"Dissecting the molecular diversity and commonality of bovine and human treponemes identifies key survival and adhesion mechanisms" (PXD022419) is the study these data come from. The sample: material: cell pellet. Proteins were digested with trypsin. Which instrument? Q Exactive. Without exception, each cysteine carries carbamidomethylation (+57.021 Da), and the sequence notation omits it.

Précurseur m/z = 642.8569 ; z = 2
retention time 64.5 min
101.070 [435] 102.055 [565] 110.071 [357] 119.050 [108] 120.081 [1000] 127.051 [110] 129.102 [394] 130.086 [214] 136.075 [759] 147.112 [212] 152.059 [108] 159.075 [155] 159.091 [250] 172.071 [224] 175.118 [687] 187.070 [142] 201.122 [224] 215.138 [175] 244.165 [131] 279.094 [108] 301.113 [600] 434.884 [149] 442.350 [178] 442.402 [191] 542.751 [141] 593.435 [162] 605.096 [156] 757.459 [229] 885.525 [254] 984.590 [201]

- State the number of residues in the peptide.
  11 residues in total.

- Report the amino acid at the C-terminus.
  Arginine (R).

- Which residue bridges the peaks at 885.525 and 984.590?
  Gap of 99.065 observed, consistent with residue mass 99.068 for valine (V).

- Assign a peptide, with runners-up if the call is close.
  NGEVQGWILLR
Est. probability: 0.99

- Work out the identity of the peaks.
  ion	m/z
Imm-Q	101.070
Imm-E	102.055
Imm-W	159.091
b(2)	172.071
y(1)	175.118
b(3)	301.113
y(6)	757.459
y(7)	885.525
y(8)	984.590

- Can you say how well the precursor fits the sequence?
  The calculated value is m/z 642.8566, and the resulting error is +0.5 ppm.

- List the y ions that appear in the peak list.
  y1, y6, y7 and y8.

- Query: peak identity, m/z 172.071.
  The ion b(2) accounts for m/z 172.071: the first 2 residues (NG), charge 1+.